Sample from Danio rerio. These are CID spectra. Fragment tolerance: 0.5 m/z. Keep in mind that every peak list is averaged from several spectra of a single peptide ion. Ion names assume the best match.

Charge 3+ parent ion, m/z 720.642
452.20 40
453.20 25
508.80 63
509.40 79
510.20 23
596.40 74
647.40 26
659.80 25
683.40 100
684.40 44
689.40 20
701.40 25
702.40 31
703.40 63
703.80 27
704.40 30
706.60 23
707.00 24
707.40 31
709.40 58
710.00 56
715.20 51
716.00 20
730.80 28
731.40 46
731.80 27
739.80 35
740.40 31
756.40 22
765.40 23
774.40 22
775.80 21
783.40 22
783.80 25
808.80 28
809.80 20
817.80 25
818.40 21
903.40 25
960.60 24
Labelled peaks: y4 at 452.20, y5 at 509.40, y6 at 596.40, y7 at 683.40, y9 at 903.40, y10 at 960.60, y13++ at 659.80, b9 at 756.40, b16++ at 739.80, y5 iso1 at 510.20, y7 iso1 at 684.40
What it could be:
  SYGGGGGGYSNRSGGYSSGGGYR (probable, 90%)
Monoisotopic mass: 2158.9053 Da | Share of listed intensity explained: 35% | Bonds covered: 8 of 22 | Residues the ladder does not order: S1-Y9, N11-S13, G15-Y16, G20-R23